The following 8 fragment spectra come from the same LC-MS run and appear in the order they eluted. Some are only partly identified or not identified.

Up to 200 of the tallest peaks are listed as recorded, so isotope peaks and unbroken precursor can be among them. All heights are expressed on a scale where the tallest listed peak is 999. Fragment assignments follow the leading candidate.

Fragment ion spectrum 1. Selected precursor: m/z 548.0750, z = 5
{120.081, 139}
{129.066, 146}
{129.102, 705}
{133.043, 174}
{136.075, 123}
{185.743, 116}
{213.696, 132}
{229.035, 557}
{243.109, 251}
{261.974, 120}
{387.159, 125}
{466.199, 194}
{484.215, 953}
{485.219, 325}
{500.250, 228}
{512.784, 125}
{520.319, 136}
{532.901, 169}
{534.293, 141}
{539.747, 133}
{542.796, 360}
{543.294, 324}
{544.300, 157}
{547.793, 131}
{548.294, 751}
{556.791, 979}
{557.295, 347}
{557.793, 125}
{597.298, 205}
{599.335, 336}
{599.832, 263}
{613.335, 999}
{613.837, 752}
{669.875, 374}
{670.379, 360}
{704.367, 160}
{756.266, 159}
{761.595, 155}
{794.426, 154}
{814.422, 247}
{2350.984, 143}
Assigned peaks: 613.335 -> b11++, 556.791 -> b10++, 484.215 -> y5+, 613.837 -> b11++ iso1, 669.875 -> b12++, 670.379 -> b12++ iso1, 557.295 -> b10++ iso1, 485.219 -> y5+ iso1, 243.109 -> y2+, 814.422 -> b14++, 500.250 -> b9++, 597.298 -> y6+, 466.199 -> y5-H2O+, 133.043 -> imm(C(cam)), 120.081 -> b2-NH3++, 387.159 -> y4+, 557.793 -> b10++ iso2
Leading candidate: RVDRKDDGGIIIC[+57.0215]EAQNQALPSGHS
Conf.: very likely, 90%
Mods: carbamidomethylation on C13 | Elemental formula: C112H186N38O40S | Precursor error: -0.8 ppm | Matched intensity: 54% | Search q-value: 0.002 | From protein: Cell adhesion molecule 4 (CADM4, Q8NFZ8) | Position in protein: 187-211 | Protein's organism: Homo sapiens | Measured neutral mass: 2735.339 Da | Termini: one end was not made by the enzyme

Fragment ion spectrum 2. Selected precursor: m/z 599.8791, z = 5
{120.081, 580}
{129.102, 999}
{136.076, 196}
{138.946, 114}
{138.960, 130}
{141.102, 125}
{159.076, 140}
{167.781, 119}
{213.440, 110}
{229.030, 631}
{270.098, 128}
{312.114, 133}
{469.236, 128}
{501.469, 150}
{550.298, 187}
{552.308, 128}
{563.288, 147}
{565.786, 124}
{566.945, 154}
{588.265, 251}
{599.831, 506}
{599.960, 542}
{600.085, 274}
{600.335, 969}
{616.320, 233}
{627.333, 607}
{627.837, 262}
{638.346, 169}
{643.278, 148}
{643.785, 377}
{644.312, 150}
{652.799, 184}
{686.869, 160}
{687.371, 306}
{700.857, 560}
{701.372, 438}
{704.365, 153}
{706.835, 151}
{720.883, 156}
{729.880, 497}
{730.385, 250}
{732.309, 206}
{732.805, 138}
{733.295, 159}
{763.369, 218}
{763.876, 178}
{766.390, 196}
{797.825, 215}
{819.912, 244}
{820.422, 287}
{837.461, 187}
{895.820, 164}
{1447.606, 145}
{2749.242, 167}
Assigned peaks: 627.333 -> b11++, 120.081 -> imm(F), 643.785 -> y13-NH3++, 627.837 -> b11++ iso1, 588.265 -> y12++, 797.825 -> y15++, 732.309 -> y14++, 766.390 -> b13++, 550.298 -> b9++, 732.805 -> y14++ iso1
Leading candidate: KGSC[+57.0215]FHRIIPGFMC[+57.0215]QGGDFTRHNGTGG via the M+1 peak
Conf.: toss-up, 60%
Not ruled out: something else (toss-up, 40%)
Measured neutral mass: 2994.359 Da (M+1 peak)

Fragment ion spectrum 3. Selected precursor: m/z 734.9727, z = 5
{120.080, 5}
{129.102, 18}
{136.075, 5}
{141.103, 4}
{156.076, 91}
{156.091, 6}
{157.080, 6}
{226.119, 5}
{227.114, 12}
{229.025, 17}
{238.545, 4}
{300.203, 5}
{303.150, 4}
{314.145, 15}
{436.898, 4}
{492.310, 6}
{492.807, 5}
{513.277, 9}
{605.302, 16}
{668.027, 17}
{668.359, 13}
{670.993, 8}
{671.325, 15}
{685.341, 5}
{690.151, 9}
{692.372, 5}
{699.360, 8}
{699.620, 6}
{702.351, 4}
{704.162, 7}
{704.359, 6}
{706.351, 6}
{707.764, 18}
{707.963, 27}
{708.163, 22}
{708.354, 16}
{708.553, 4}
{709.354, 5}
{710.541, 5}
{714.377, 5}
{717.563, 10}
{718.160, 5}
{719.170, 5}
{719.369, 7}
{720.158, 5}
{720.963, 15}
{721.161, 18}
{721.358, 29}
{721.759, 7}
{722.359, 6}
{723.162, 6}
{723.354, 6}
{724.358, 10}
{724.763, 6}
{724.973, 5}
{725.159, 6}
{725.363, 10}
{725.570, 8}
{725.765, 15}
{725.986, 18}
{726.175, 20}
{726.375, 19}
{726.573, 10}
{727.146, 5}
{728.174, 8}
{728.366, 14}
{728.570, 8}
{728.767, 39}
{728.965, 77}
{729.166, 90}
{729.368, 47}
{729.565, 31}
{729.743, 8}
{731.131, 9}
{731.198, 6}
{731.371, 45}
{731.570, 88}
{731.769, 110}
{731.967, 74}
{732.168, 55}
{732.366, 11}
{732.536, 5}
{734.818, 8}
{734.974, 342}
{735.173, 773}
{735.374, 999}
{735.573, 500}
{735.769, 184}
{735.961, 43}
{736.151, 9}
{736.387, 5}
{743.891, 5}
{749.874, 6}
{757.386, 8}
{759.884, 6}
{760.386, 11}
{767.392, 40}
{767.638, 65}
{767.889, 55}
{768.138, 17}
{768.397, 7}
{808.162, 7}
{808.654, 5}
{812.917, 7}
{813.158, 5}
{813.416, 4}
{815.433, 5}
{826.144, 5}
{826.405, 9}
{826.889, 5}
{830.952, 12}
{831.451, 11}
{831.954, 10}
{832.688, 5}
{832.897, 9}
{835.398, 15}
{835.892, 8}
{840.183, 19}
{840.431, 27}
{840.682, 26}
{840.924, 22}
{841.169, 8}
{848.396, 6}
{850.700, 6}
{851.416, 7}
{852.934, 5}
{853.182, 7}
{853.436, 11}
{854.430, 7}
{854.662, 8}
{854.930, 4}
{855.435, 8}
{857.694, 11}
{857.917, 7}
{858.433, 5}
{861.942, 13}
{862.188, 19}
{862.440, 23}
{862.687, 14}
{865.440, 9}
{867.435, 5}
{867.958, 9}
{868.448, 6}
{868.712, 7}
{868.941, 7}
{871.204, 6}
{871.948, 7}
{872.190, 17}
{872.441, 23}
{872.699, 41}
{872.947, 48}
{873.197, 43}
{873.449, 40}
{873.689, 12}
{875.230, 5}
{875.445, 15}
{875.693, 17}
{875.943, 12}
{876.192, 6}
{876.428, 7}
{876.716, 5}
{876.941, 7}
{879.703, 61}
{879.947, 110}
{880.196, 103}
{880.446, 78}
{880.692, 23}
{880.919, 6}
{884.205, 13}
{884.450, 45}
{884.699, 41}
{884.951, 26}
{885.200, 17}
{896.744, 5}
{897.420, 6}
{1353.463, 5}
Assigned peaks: 735.374 -> parent^5 iso2, 735.173 -> parent^5 iso1, 735.573 -> parent^5 iso3, 734.974 -> parent^5, 731.769 -> parent-NH3^5 iso1, 156.076 -> y1+, 731.570 -> parent-NH3^5, 731.967 -> parent-NH3^5 iso2, 732.168 -> parent-NH3^5 iso3, 731.371 -> parent-H2O^5, 668.027 -> b18+++, 605.302 -> y5+, 314.145 -> y3+, 835.398 -> y16++, 671.325 -> y19+++ iso1, 668.359 -> b18+++ iso1, 227.114 -> y2+, 830.952 -> b15++, 831.451 -> b15++ iso1, 831.954 -> b15++ iso2, 670.993 -> y19+++, 835.892 -> y16++ iso1, 157.080 -> y1+ iso1, 492.310 -> b9++, 120.080 -> imm(F), 896.744 -> y25+++, 826.889 -> y16-NH3++, 136.075 -> imm(Y), 709.354 -> y33^5
Leading candidate: KGR[+28.0313]GLSLSRFSWGAEGQRPGFGYGGRASDYKSAH
Conf.: long shot, 15%
Not ruled out: KGRGLSLSR[+28.0313]FSWGAEGQRPGFGYGGRASDYKSAH (long shot, 15%); something else (likely, 70%)
Localization is not certain.
Measured neutral mass: 3669.827 Da

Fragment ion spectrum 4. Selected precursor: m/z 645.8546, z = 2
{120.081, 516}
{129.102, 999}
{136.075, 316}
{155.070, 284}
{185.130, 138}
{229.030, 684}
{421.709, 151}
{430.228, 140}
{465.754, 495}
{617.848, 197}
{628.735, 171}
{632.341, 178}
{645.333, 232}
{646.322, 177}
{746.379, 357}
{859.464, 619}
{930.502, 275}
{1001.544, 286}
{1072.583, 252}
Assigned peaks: 859.464 -> b8+, 120.081 -> imm(F), 465.754 -> b9++, 746.379 -> b7+, 1001.544 -> b10+, 930.502 -> b9+, 1072.583 -> b11+, 632.341 -> b5+, 430.228 -> b8++, 185.130 -> int(LA)
Leading candidate: KD[+57.0215]FLAGGIAAAIS
Conf.: toss-up, 60%
Not ruled out: K[+57.0215]DFLAGGIAAAIS (long shot, 5%); something else (long shot, 35%)
Localization is not certain.
Measured neutral mass: 1289.695 Da

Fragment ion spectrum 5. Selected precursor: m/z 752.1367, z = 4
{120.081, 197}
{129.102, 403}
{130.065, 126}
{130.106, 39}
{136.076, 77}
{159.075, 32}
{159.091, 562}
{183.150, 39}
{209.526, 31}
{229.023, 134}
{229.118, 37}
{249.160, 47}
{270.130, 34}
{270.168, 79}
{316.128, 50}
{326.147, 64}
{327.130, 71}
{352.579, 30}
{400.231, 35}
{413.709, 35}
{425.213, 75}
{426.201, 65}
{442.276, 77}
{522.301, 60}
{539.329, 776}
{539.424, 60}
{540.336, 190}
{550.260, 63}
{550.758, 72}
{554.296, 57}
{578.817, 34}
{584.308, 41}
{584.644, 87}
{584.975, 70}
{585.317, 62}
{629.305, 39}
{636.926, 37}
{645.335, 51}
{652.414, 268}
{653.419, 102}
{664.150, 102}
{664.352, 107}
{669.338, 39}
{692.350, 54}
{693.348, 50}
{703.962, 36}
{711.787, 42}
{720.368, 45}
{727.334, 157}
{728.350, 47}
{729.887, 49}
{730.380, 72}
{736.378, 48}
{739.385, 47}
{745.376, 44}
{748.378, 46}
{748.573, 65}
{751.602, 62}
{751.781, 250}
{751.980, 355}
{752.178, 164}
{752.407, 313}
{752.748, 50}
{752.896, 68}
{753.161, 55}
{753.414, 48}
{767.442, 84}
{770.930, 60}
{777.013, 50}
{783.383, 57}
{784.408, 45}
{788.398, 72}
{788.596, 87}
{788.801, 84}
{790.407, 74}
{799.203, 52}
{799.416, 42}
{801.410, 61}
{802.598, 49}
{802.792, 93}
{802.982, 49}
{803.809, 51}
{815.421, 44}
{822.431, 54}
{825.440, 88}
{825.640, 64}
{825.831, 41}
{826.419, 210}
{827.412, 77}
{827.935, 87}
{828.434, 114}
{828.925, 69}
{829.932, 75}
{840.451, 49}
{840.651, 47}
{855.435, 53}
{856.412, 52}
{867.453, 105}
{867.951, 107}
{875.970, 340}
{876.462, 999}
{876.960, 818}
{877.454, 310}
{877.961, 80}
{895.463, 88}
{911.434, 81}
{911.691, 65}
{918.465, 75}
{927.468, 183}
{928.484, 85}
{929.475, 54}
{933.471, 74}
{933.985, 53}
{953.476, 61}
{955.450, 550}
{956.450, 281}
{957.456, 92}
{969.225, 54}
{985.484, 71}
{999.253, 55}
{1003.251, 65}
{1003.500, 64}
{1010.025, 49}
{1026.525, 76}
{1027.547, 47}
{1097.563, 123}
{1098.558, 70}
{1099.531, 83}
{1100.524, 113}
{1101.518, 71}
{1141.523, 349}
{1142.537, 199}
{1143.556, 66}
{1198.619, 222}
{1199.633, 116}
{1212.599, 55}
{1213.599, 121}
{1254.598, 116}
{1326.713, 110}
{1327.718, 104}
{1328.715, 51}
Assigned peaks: 876.462 -> y16++, 876.960 -> y16++ iso1, 539.329 -> y5+, 159.091 -> imm(W), 955.450 -> b8+, 1141.523 -> b9+, 877.454 -> y16++ iso2, 956.450 -> b8+ iso1, 652.414 -> y6+, 1198.619 -> y11+, 826.419 -> b7+, 120.081 -> imm(F), 540.336 -> y5+ iso1, 927.468 -> y8+, 727.334 -> b6+, 1097.563 -> y10+, 1254.598 -> b10+, 828.434 -> y15++ iso1, 1326.713 -> y12+, 867.951 -> y16-H2O++ iso1, 867.453 -> y16-H2O++, 1327.718 -> y12+ iso1, 653.419 -> y6+ iso1, 957.456 -> b8+ iso2, 895.463 -> b15-H2O++, 827.935 -> y15++, 584.644 -> y16+++, 767.442 -> y7+, 877.961 -> y16++ iso3, 270.168 -> y5++, 442.276 -> y4+, 136.076 -> imm(Y), 1026.525 -> y9+, 327.130 -> int(PNN[+0.9840]), 584.975 -> y16+++ iso1, 1098.558 -> y10+ iso1, 522.301 -> y5-NH3+, 855.435 -> b22+++, 1328.715 -> y12+ iso2, 316.128 -> int(EW), 229.118 -> int(VE), 413.709 -> b7++
Leading candidate: KNSSYFVEWIPNN[+0.9840]VKTAVC[+57.0215]DIPPRGL
Conf.: toss-up, 45%
Not ruled out: KNSSYFVEWIPN[+0.9840]NVKTAVC[+57.0215]DIPPRGL (toss-up, 40%); KNSSYFVEWIPNNVKTAVC[+57.0215]DIPPRGL via the M+1 peak (long shot, 10%)
Measured neutral mass: 3004.518 Da

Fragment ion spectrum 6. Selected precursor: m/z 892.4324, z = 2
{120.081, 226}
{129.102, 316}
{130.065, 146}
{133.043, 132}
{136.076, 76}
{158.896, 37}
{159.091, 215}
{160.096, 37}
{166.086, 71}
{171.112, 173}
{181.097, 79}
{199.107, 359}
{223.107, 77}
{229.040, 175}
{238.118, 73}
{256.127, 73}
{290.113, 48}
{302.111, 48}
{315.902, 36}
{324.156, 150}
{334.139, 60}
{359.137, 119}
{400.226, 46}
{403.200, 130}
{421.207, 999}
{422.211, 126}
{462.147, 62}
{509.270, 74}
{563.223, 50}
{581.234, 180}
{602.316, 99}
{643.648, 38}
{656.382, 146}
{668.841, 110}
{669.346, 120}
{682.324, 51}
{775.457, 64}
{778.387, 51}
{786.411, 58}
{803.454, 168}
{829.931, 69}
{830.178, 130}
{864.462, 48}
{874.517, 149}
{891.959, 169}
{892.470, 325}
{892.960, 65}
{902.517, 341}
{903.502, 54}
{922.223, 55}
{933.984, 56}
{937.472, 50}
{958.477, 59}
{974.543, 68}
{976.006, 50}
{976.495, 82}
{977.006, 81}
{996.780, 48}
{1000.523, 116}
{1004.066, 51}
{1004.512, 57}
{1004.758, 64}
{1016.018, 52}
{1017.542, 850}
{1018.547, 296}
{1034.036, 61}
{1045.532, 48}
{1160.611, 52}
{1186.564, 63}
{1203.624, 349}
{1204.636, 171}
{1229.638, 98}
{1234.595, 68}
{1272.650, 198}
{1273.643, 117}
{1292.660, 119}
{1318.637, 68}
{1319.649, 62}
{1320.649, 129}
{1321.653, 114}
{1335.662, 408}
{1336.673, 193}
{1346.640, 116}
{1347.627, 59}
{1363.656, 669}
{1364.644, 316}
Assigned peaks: 421.207 -> y4+, 1017.542 -> b8+, 1363.656 -> b10+, 1335.662 -> a10+, 199.107 -> int(PT), 1203.624 -> b9+, 902.517 -> b7+, 1018.547 -> b8+ iso1, 120.081 -> imm(F), 159.091 -> imm(W), 1336.673 -> a10+ iso1, 581.234 -> y5+, 171.112 -> int(PT-CO), 1204.636 -> b9+ iso1, 803.454 -> b6+, 324.156 -> y3+, 656.382 -> b5+, 133.043 -> imm(C(cam)), 403.200 -> y4-H2O+, 422.211 -> y4+ iso1, 359.137 -> int(C[+57.0215]PT), 1346.640 -> b10-NH3+, 1000.523 -> b8-NH3+, 602.316 -> b9++, 181.097 -> int(PT-H2O), 223.107 -> y2+, 238.118 -> int(PTG-H2O), 256.127 -> int(PTG), 166.086 -> y1+, 775.457 -> a6+, 462.147 -> int(DWC[+57.0215]), 682.324 -> b10++, 563.223 -> y5-H2O+, 302.111 -> int(DW), 160.096 -> imm(W) iso1
Leading candidate: [+43.0058]-KRSIQFVDWC[+57.0215]PTGF
Conf.: long shot, 25%
Not ruled out: K[+43.0058]RSIQFVDWC[+57.0215]PTGF (long shot, 10%); something else (likely, 65%)
Localization is not certain.
Measured neutral mass: 1782.850 Da

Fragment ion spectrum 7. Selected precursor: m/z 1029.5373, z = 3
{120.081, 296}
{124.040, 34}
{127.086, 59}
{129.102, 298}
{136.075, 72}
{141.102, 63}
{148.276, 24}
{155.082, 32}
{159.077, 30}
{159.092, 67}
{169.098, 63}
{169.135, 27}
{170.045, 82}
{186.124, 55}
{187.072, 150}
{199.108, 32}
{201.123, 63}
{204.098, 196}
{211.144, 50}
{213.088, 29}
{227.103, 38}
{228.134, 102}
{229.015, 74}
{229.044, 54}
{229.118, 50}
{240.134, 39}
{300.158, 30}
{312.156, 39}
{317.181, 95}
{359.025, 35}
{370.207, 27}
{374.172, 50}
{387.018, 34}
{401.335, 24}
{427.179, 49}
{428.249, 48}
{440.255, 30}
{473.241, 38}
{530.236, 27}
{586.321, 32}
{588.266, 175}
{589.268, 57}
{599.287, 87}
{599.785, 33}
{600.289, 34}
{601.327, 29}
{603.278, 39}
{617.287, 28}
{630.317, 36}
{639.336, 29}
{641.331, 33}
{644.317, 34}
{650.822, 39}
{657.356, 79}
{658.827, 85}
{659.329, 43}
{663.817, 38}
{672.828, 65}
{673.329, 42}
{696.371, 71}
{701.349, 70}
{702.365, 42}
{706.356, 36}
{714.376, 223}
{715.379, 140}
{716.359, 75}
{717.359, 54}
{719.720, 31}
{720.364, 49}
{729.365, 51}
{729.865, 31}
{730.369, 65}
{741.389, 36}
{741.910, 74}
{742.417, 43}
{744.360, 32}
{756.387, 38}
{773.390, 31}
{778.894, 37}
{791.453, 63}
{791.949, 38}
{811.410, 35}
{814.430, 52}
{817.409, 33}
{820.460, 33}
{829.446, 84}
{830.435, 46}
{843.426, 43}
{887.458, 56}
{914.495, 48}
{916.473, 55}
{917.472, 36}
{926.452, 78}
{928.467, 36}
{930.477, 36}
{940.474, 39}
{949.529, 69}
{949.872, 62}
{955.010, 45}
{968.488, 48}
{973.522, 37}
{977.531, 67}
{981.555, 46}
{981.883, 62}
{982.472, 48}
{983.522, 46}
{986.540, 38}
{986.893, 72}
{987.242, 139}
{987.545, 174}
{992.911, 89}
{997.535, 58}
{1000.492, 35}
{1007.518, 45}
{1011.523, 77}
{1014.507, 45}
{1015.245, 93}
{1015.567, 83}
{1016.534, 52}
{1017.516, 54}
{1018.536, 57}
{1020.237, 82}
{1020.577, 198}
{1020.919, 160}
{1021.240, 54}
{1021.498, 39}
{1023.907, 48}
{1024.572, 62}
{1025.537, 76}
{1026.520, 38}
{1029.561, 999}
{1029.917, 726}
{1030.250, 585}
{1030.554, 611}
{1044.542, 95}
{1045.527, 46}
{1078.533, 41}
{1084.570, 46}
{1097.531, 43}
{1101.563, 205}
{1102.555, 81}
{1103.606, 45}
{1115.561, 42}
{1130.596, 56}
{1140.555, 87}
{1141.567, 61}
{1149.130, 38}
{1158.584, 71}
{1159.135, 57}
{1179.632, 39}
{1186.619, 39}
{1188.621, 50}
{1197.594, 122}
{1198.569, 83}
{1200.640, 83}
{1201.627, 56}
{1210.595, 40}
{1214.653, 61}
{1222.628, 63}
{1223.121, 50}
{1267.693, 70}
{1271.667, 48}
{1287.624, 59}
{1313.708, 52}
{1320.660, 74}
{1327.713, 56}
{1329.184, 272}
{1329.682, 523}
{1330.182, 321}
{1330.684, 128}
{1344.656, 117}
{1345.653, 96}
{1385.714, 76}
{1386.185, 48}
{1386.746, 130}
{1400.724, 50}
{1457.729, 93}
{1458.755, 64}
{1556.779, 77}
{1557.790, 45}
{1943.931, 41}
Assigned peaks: 1329.682 -> b25++ iso1, 1330.182 -> b25++ iso2, 120.081 -> imm(F), 1329.184 -> b25++, 714.376 -> b6+, 204.098 -> y2+, 588.266 -> int(PEFVD), 187.072 -> y2-NH3+, 715.379 -> b6+ iso1, 1386.746 -> y27++, 1330.684 -> b25++ iso3, 1197.594 -> b11+, 1344.656 -> b12+, 1345.653 -> b12+ iso1, 317.181 -> y3+, 1457.729 -> b13+, 1140.555 -> b10+, 599.287 -> b11++, 926.452 -> b8+, 1556.779 -> b14+, 1385.714 -> b26++, 1025.537 -> b9+, 1320.660 -> b25-NH3++, 696.371 -> b6-H2O+, 701.349 -> int(PEFVDI), 672.828 -> b12++, 1141.567 -> b10+ iso1, 997.535 -> a9+, 589.268 -> int(PEFVD) iso1, 1327.713 -> y12-H2O+, 186.124 -> b1+, 1017.516 -> y9+, 729.365 -> b13++, 374.172 -> int(PEF), 720.364 -> b13-H2O++, 1271.667 -> b24++, 428.249 -> b3+, 1557.790 -> b14+ iso1, 1007.518 -> b9-H2O+, 673.329 -> b12++ iso1, 312.156 -> int(PDV), 473.241 -> int(PEFV), 663.817 -> b12-H2O++, 778.894 -> b14++, 1000.492 -> y9-NH3+, 600.289 -> b11++ iso2, 599.785 -> b11++ iso1, 586.321 -> b5+, 729.865 -> b13++ iso1, 300.158 -> y3-NH3+
Leading candidate: [+57.0215]-KELASQPDVDGFLVGGASLKPEFVDIINA
Conf.: toss-up, 55%
Not ruled out: KE[+57.0215]LASQPDVDGFLVGGASLKPEFVDIINA (long shot, 20%); K[+57.0215]ELASQPDVDGFLVGGASLKPEFVDIINA (long shot, 15%); something else (long shot, 10%)
Localization is not certain.
From protein: Triosephosphate isomerase (TPI1, P60174) | Position in protein: 219-247 | Protein's organism: Homo sapiens | Measured neutral mass: 3085.590 Da

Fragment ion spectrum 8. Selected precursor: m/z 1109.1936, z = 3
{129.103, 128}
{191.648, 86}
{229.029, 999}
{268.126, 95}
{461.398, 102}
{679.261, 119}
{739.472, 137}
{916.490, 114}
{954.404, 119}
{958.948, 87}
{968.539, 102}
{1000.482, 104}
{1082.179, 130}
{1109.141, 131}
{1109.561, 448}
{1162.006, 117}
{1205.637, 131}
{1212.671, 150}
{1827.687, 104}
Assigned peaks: 1212.671 -> b11+, 739.472 -> b7+, 679.261 -> y6+, 954.404 -> y8+, 968.539 -> b9+
Leading candidate: KVDIVAINDPFIDLNYM[+15.9949]VYMFQYDSTHG via the M+1 peak
Conf.: long shot, 35%
Not ruled out: KVDIVAINDPFIDLNYMVYM[+15.9949]FQYDSTHG via the M+1 peak (long shot, 25%); something else (toss-up, 40%)
Localization is not certain.
Measured neutral mass: 3324.559 Da (M+1 peak)

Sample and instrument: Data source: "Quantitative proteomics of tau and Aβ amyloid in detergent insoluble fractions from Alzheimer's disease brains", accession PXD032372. In terms of species, the sample is from Homo sapiens. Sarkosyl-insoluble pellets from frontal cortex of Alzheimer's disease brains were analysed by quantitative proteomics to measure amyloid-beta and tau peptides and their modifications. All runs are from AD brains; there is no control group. Protein digestion was performed with Lys-N. Fragmentation by HCD; spectra measured on Orbitrap Eclipse.